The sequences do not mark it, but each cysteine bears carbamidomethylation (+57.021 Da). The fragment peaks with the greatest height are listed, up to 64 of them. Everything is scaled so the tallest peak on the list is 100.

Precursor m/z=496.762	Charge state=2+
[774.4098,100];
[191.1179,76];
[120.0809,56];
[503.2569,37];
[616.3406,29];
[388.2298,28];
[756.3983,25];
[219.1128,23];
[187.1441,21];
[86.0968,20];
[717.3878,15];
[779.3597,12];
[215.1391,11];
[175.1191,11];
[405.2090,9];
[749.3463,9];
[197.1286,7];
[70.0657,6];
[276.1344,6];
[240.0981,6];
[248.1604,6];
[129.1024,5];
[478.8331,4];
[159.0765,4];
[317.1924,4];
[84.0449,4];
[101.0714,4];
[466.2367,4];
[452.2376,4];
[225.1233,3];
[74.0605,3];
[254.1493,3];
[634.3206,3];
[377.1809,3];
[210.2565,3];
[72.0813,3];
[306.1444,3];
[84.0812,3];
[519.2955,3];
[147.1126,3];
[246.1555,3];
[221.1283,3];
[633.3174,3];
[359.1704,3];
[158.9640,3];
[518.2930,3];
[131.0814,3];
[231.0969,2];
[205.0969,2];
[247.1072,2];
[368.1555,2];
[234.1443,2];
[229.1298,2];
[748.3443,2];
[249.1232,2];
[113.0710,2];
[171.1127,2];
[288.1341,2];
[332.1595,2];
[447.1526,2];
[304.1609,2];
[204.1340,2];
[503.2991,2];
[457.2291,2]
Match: AFGTLDAAAR (0.99)
Formula: C43H69N13O14; Cleavages seen: 8 of 9; Specificity: one end was not made by the enzyme
Labelled peaks: 774.4098: y8, 191.1179: a2, 120.0809: Imm-F, 503.2569: y5, 616.3406: y6, 388.2298: y4, 756.3983: y8-H2O, 219.1128: b2, 187.1441: int. TL-CO, 86.0968: Imm-L/I, 717.3878: y7, 215.1391: int. TL, 175.1191: y1, 197.1286: int. TL-H2O, 276.1344: b3, 159.0765: int. GT, 317.1924: y3, 452.2376: y9-H2O^2, 74.0605: Imm-T, 377.1809: b4, 306.1444: int. FGT, 246.1555: y2, 359.1704: b4-H2O, 131.0814: int. GT-CO, 205.0969: int. FG, 229.1298: y2-NH3, 288.1341: int. FGT-H2O

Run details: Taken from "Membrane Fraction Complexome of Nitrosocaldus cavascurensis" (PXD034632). The sample was obtained from Candidatus Nitrosocaldus cavascurensis. Sample conditions: material: cell membrane fraction; medium: freshwater medium with 1 mM ammonium chloride and 1 mM pyruvate; setting: bioreactor batch culture at 68 °C, pH 7.0; extract: n-dodecyl-beta-D-maltoside solubilized membrane proteins, blue-native PAGE gel bands. Protease used: trypsin. Measured on Q Exactive HF. Multiply charged fragments may be listed at their singly charged m/z, since the data were charge-deconvoluted.